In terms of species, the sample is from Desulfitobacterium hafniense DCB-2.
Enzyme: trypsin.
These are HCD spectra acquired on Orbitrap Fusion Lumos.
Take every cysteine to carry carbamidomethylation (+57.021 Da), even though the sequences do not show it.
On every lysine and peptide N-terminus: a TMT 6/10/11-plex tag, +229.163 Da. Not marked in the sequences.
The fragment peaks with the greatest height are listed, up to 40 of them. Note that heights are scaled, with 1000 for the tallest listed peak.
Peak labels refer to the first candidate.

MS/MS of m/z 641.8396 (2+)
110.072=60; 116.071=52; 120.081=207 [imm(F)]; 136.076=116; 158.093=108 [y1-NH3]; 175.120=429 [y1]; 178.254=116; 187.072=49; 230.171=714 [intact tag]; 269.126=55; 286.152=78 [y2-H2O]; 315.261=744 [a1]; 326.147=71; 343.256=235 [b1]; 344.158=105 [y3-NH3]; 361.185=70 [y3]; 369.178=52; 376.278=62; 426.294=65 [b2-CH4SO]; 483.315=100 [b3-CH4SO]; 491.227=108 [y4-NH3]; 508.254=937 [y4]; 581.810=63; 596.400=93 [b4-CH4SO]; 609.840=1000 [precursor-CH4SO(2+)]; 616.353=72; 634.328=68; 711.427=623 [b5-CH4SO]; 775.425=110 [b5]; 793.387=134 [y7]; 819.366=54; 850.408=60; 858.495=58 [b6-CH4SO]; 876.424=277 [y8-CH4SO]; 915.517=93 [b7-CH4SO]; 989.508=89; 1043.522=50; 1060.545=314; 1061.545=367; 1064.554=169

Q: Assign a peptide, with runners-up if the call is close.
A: IM(+15.99)GLDFGER
Reliability: very strong, 99%

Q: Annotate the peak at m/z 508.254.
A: m/z 508.254, ion y4, the last 4 residues (FGER), charge 1+.